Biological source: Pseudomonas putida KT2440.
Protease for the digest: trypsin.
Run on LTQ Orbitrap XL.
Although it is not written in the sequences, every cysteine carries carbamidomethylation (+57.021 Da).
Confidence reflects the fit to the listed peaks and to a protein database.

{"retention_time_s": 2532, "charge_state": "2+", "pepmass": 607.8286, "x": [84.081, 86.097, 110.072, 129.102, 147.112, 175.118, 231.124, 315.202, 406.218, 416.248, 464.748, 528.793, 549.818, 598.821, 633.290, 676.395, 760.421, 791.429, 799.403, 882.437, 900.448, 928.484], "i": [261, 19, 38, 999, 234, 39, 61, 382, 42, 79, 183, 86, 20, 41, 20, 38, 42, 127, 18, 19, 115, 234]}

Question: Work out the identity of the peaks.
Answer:
129.102: y(1)-H2O
315.202: y(3)
84.081: imm K-NH3
928.484: y(8)
147.112: y(1)
464.748: y(8)²⁺
791.429: y(7)
900.448: b(8)
528.793: y(9)²⁺
416.248: y(4)
406.218: b(4)-H2O
598.821: p-H2O²⁺
110.072: imm H
676.395: y(6)
86.097: imm L/I
882.437: b(8)-H2O
799.403: b(7)

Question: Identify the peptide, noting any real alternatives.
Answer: SAKHDFITPAK
Confidence: 99%
Other candidates: none found

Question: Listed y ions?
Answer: y1, y3, y4, y6, y7, y8 and y9.

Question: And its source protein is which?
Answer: Uncharacterized protein (PP_1958, Q88LH4), residues 176 to 186.

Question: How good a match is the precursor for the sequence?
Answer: Against the calculated m/z of 607.8300, the error is -2.4 ppm.

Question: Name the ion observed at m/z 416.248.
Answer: The identity of the m/z 416.248 peak is y(4): the last 4 residues (TPAK), charge 1+.